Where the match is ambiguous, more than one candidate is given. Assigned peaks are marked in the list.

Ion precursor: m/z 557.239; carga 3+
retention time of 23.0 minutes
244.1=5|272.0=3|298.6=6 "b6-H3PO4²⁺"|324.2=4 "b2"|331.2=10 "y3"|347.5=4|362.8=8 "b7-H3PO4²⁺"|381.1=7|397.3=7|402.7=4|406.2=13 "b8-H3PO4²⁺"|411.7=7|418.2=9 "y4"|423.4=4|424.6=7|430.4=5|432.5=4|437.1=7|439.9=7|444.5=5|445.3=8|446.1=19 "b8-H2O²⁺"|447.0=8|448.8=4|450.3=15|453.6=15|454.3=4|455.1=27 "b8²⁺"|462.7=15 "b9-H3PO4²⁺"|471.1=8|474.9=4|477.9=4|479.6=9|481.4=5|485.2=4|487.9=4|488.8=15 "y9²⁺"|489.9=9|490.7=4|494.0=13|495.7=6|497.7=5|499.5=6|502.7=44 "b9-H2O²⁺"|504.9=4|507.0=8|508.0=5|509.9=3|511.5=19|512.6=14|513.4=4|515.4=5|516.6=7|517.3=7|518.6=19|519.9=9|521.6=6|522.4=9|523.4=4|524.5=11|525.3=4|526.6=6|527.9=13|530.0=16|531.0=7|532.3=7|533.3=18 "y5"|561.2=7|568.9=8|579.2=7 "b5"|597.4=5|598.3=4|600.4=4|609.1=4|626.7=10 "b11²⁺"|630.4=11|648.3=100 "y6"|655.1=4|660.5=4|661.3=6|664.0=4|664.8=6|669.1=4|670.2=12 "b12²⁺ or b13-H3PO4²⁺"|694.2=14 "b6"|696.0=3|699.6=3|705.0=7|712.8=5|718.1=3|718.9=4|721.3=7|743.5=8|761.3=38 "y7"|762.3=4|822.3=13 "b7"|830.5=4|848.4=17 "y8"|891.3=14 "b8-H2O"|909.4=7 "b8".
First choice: RS[Phospho]PSADQSLDDSPSK 0.80 / RSPS[Phospho]ADQSLDDSPSK 0.15
These differ only in where the modification sits.
Observed mass: 1668.695 Da

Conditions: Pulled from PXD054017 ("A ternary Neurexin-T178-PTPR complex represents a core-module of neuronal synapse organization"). The study covers Mus musculus and Rattus norvegicus. Experimental condition: material: brain membrane fraction; treatment: affinity purification with anti-NRX1A; method: Orbitrap Elite, CID top10. Proteins were proteolysed with trypsin. Precursor fragmentation: CID. Fragment m/z values are accurate only to about 0.5.